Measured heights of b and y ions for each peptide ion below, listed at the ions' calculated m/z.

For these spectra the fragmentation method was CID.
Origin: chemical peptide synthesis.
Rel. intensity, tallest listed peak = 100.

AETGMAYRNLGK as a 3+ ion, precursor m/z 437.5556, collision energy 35
147.113: 1 <y1>; 159.113: 1 <y3++>; 201.087: 10 <b2>; 204.134: 1 <y2>; 216.134: 1 <y4++>; 294.185: 1 <y5++>; 302.135: 1 <b3>; 317.218: 1 <y3>; 359.156: 1 <b4>; 375.716: 1 <y6++>;
411.235: 1 <y7++>; 476.755: 1 <y8++>; 497.724: 1 <b9++>; 505.266: 9 <y9++>; 554.266: 1 <b10++>; 555.790: 100 <y10++>; 561.234: 1 <b6>; 582.777: 1 <b11++>; 587.362: 1 <y5>; 620.311: 4 <y11++>;
724.297: 1 <b7>; 821.463: 1 <y7>; 994.441: 1 <b9>

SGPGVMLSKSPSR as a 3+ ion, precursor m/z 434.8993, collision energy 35
131.579: 1 <y2++>; 145.061: 4 <b2>; 175.119: 3 <y1>; 180.106: 1 <y3++>; 223.622: 2 <y4++>; 242.114: 2 <b3>; 262.151: 1 <y2>; 287.669: 1 <y5++>; 299.135: 2 <b4>; 331.185: 3 <y6++>;
359.204: 6 <y3>; 398.203: 7 <b5>; 429.231: 8 <b9++>; 446.236: 6 <y4>; 453.247: 12 <y8++>; 472.747: 4 <b10++>; 502.781: 10 <y9++>; 521.273: 1 <b11++>; 529.244: 3 <b6>; 531.292: 19 <y10++>;
574.331: 1 <y5>; 579.819: 100 <y11++>; 608.329: 11 <y12++>; 642.328: 2 <b7>; 661.363: 1 <y6>; 729.360: 1 <b8>; 774.447: 1 <y7>; 857.455: 1 <b9>; 905.487: 1 <y8>; 944.487: 1 <b10>

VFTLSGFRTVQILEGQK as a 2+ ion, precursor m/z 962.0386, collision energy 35
332.193: 10 <y3>; 348.192: 5 <b3>; 461.235: 13 <y4>; 461.276: 13 <b4>; 505.277: 5 <b9++>; 508.293: 3 <y9++>; 548.308: 3 <b5>; 574.320: 26 <y5>; 586.343: 6 <y10++>; 605.329: 6 <b6>;
618.840: 8 <b11++>; 675.382: 8 <b12++>; 687.404: 19 <y6>; 688.388: 12 <y12++>; 731.904: 14 <y13++>; 731.924: 14 <b13++>; 752.398: 4 <b7>; 788.446: 8 <y14++>; 796.446: 19 <b14++>; 815.462: 23 <y7>;
824.956: 3 <b15++>; 838.970: 27 <y15++>; 888.986: 14 <b16++>; 908.499: 100 <b8>; 912.504: 37 <y16++>; 914.531: 14 <y8>; 1009.547: 10 <b9>; 1015.578: 10 <y9>; 1108.615: 26 <b10>; 1171.679: 4 <y10>;
1236.674: 32 <b11>; 1318.748: 7 <y11>; 1349.758: 31 <b12>; 1375.769: 12 <y12>; 1462.801: 52 <y13>; 1462.842: 52 <b13>; 1575.885: 4 <y14>; 1591.884: 47 <b14>; 1648.906: 12 <b15>; 1676.933: 3 <y15>;
1776.964: 11 <b16>; 1824.001: 1 <y16>

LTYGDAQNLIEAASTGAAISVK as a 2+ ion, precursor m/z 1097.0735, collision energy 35
333.213: 12 <y3>; 378.202: 1 <b3>; 435.224: 1 <b4>; 446.297: 8 <y4>; 488.277: 1 <y11++>; 517.334: 14 <y5>; 550.251: 4 <b5>; 552.798: 1 <y12++>; 588.372: 6 <y6>; 609.340: 1 <y13++>;
621.288: 3 <b6>; 645.393: 26 <y7>; 746.441: 30 <y8>; 749.346: 9 <b7>; 786.933: 1 <y16++>; 822.452: 1 <y17++>; 833.473: 100 <y9>; 863.389: 9 <b8>; 904.510: 60 <y10>; 908.476: 4 <y19++>;
975.547: 62 <y11>; 976.473: 50 <b9>; 1040.531: 2 <y21++>; 1089.557: 2 <b10>; 1104.589: 69 <y12>; 1217.674: 83 <y13>; 1218.600: 55 <b11>; 1289.637: 18 <b12>; 1330.758: 23 <y14>; 1360.674: 25 <b13>;
1444.801: 34 <y15>; 1447.706: 6 <b14>; 1548.754: 7 <b15>; 1572.859: 17 <y16>; 1605.776: 3 <b16>; 1643.896: 14 <y17>; 1676.813: 7 <b17>; 1747.850: 7 <b18>; 1758.923: 4 <y18>; 1815.945: 4 <y19>;
1860.934: 23 <b19>; 1947.966: 3 <b20>

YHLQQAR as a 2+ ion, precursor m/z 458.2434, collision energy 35
175.119: 2 <y1>; 246.156: 2 <y2>; 301.130: 73 <b2>; 308.182: 1 <y5++>; 374.215: 7 <y3>; 376.712: 45 <y6++>; 414.214: 21 <b3>; 502.273: 31 <y4>; 542.272: 3 <b4>; 615.357: 100 <y5>;
670.331: 2 <b5>; 741.368: 2 <b6>; 752.416: 1 <y6>

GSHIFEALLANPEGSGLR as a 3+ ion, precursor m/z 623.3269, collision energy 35
175.119: 1 <y1>; 198.106: 1 <b4++>; 216.632: 1 <y4++>; 245.143: 1 <y5++>; 282.120: 1 <b3>; 288.203: 1 <y2>; 336.161: 1 <b6++>; 345.224: 4 <y3>; 358.190: 36 <y7++>; 371.680: 1 <b7++>;
395.204: 1 <b4>; 415.212: 15 <y8++>; 428.222: 9 <b8++>; 432.257: 3 <y4>; 450.730: 7 <y9++>; 484.764: 40 <b9++>; 489.278: 13 <y5>; 507.272: 7 <y10++>; 542.272: 9 <b5>; 563.814: 12 <y11++>;
577.304: 82 <b11++>; 599.333: 3 <y12++>; 618.321: 3 <y6>; 663.854: 1 <y13++>; 671.315: 2 <b6>; 690.351: 7 <b13++>; 715.373: 100 <y7>; 718.862: 2 <b14++>; 737.388: 1 <y14++>; 742.352: 5 <b7>;
762.378: 7 <b15++>; 790.889: 2 <b16++>; 793.930: 3 <y15++>; 829.416: 40 <y8>; 847.431: 5 <b17++>; 855.436: 16 <b8>; 900.453: 14 <y9>; 905.976: 1 <y17++>; 968.520: 11 <b9>; 1013.537: 2 <y10>;
1039.557: 11 <b10>; 1126.621: 1 <y11>; 1153.600: 11 <b11>

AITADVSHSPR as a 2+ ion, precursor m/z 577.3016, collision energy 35
175.119: 3 <y1>; 185.128: 3 <b2>; 272.172: 8 <y2>; 286.176: 5 <b3>; 292.151: 1 <y5++>; 341.685: 3 <y6++>; 357.213: 2 <b4>; 359.204: 21 <y3>; 398.203: 1 <b8++>; 399.199: 5 <y7++>;
434.717: 15 <y8++>; 472.240: 8 <b5>; 485.241: 100 <y9++>; 496.263: 12 <y4>; 541.783: 8 <y10++>; 571.309: 1 <b6>; 583.295: 24 <y5>; 658.341: 3 <b7>; 682.363: 20 <y6>; 795.400: 8 <b8>;
797.390: 25 <y7>; 868.427: 15 <y8>; 882.432: 9 <b9>; 969.475: 30 <y9>; 979.484: 1 <b10>; 1082.559: 1 <y10>

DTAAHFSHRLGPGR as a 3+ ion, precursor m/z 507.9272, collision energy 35
165.100: 1 <y3++>; 175.119: 6 <y1>; 217.082: 8 <b2>; 232.140: 1 <y2>; 250.153: 1 <y5++>; 288.119: 11 <b3>; 322.145: 1 <b6++>; 328.204: 6 <y6++>; 329.193: 3 <y3>; 359.156: 5 <b4>;
365.661: 1 <b7++>; 386.215: 8 <y4>; 396.733: 9 <y7++>; 434.191: 7 <b8++>; 440.249: 45 <y8++>; 496.215: 67 <b5>; 499.299: 15 <y5>; 512.241: 1 <b9++>; 513.783: 35 <y9++>; 568.783: 3 <b10++>;
582.313: 86 <y10++>; 597.294: 4 <b11++>; 617.831: 100 <y11++>; 643.283: 5 <b6>; 653.350: 60 <y12++>; 655.400: 3 <y6>; 674.331: 15 <b13++>; 703.874: 2 <y13++>; 730.315: 2 <b7>; 792.459: 1 <y7>;
867.374: 1 <b8>; 879.491: 1 <y8>; 1026.559: 1 <y9>

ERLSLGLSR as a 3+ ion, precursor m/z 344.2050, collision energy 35
131.579: 1 <y2++>; 175.119: 5 <y1>; 188.121: 15 <y3++>; 200.121: 1 <b3++>; 216.632: 50 <y4++>; 243.637: 2 <b4++>; 262.151: 60 <y2>; 273.174: 15 <y5++>; 286.151: 35 <b2>; 300.179: 25 <b5++>;
316.690: 4 <y6++>; 328.690: 16 <b6++>; 373.232: 1 <y7++>; 375.235: 35 <y3>; 385.232: 15 <b7++>; 399.235: 2 <b3>; 428.748: 2 <b8++>; 432.257: 100 <y4>; 451.283: 3 <y8++>; 486.267: 11 <b4>;
545.341: 3 <y5>; 599.351: 17 <b5>; 656.373: 5 <b6>

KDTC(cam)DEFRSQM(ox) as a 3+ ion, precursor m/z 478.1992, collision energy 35
166.053: 13 <y1>; 173.092: 1 <b3++>; 244.129: 3 <b2>; 253.107: 1 <b4++>; 269.126: 1 <y4++>; 294.112: 2 <y2>; 345.177: 4 <b3>; 381.144: 12 <y3>; 448.676: 4 <b7++>; 464.695: 3 <y7++>;
505.208: 11 <b4>; 526.727: 23 <b8++>; 537.245: 18 <y4>; 544.710: 2 <y8++>; 570.243: 11 <b9++>; 620.234: 20 <b5>; 634.272: 100 <b10++>; 652.748: 7 <y10++>; 684.313: 24 <y5>; 749.277: 24 <b6>;
813.356: 2 <y6>; 896.345: 1 <b7>; 928.383: 1 <y7>; 1052.447: 1 <b8>; 1088.414: 1 <y8>; 1139.479: 1 <b9>

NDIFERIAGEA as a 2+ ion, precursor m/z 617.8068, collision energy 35
219.098: 6 <y2>; 230.077: 5 <b2>; 276.119: 19 <y3>; 308.674: 1 <y6++>; 343.161: 31 <b3>; 347.156: 14 <y4>; 373.196: 3 <y7++>; 388.190: 2 <b6++>; 444.732: 2 <b7++>; 460.240: 3 <y5>;
480.251: 8 <b8++>; 490.230: 8 <b4>; 503.272: 7 <y9++>; 508.762: 5 <b9++>; 560.785: 16 <y10++>; 573.283: 100 <b10++>; 745.384: 16 <y7>; 775.373: 6 <b6>; 888.457: 30 <b7>; 892.452: 50 <y8>;
959.495: 69 <b8>; 1005.536: 11 <y9>; 1016.516: 9 <b9>; 1120.563: 1 <y10>

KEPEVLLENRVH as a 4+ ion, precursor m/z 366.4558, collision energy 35
128.076: 1 <y2++>; 156.077: 6 <y1>; 175.768: 1 <y4+++>; 178.102: 1 <b3++>; 206.127: 1 <y3++>; 242.624: 9 <b4++>; 255.145: 1 <y2>; 256.477: 5 <y6+++>; 258.145: 1 <b2>; 263.148: 2 <y4++>;
292.158: 7 <b5++>; 294.171: 44 <y7+++>; 327.194: 23 <y8+++>; 327.670: 23 <y5++>; 348.700: 27 <b6++>; 355.198: 5 <b3>; 370.208: 1 <y9+++>; 384.212: 100 <y6++>; 402.559: 2 <y10+++>; 403.559: 2 <b10+++>;
405.242: 6 <b7++>; 411.246: 3 <y3>; 440.754: 79 <y7++>; 445.574: 4 <y11+++>; 484.240: 34 <b4>; 490.288: 19 <y8++>; 525.289: 1 <y4>; 554.809: 1 <y9++>; 583.309: 24 <b5>; 603.336: 1 <y10++>;
654.332: 1 <y5>; 654.370: 1 <b11++>; 696.393: 1 <b6>; 767.416: 1 <y6>; 809.477: 1 <b7>

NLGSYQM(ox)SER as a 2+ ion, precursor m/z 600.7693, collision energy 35
175.119: 3 <y1>; 228.134: 17 <b2>; 285.156: 8 <b3>; 304.162: 6 <y2>; 372.188: 7 <b4>; 391.194: 7 <y3>; 415.179: 3 <y6++>; 487.206: 13 <y8++>; 535.251: 5 <b5>; 538.229: 12 <y4>;
543.748: 19 <y9++>; 663.310: 3 <b6>; 666.288: 20 <y5>; 810.345: 3 <b7>; 829.351: 22 <y6>; 897.377: 7 <b8>; 916.383: 18 <y7>; 973.404: 100 <y8>; 1026.420: 3 <b9>